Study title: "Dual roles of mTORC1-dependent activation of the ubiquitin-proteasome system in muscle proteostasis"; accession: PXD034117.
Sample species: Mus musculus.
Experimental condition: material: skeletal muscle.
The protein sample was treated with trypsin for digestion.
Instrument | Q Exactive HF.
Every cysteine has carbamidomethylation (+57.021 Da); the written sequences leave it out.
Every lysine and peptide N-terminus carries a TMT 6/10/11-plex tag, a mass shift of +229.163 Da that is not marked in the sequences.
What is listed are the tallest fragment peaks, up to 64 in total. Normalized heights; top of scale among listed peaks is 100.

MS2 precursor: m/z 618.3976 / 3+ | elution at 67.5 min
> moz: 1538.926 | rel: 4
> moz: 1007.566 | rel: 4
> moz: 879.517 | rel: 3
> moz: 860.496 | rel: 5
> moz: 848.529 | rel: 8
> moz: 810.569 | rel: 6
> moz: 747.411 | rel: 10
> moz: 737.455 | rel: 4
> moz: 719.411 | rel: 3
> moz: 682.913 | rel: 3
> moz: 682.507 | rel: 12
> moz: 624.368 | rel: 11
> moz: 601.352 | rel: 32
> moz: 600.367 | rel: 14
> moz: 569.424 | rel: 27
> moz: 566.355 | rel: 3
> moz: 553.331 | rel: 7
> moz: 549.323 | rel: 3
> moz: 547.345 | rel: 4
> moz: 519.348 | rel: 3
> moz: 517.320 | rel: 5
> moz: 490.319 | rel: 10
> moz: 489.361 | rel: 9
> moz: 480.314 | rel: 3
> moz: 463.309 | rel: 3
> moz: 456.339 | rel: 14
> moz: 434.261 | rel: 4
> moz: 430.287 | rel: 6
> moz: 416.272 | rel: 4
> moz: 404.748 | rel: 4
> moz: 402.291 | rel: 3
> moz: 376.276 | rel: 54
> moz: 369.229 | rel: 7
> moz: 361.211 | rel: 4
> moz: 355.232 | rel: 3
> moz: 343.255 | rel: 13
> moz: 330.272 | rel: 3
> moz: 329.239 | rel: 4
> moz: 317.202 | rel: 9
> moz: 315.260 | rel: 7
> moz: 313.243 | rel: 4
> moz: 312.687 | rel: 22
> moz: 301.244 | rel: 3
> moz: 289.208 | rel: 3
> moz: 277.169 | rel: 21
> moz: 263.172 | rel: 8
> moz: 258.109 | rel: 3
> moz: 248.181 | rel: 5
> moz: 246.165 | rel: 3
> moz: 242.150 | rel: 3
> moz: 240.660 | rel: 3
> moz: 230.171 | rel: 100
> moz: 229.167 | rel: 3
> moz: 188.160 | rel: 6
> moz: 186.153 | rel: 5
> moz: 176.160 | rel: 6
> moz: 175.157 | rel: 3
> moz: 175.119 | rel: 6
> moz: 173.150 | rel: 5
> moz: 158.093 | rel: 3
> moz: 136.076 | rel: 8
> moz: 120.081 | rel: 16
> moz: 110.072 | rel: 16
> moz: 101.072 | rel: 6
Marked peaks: 376.28 y1, 489.36 y2, 317.20 b1, 430.29 b2, 517.32 b3, 747.41 b5, 860.50 b6, 1007.57 b7, 682.91 b8++, 289.21 a1, 402.29 a2, 719.41 a5, 120.08 F immonium, 230.17 whole tag
Proposed peptide: SLSTELFKLK [50%] or SLSTELFKIK [50%]
The I/L forms fit the peaks equally well.
Neutral mass: 1852.171 Da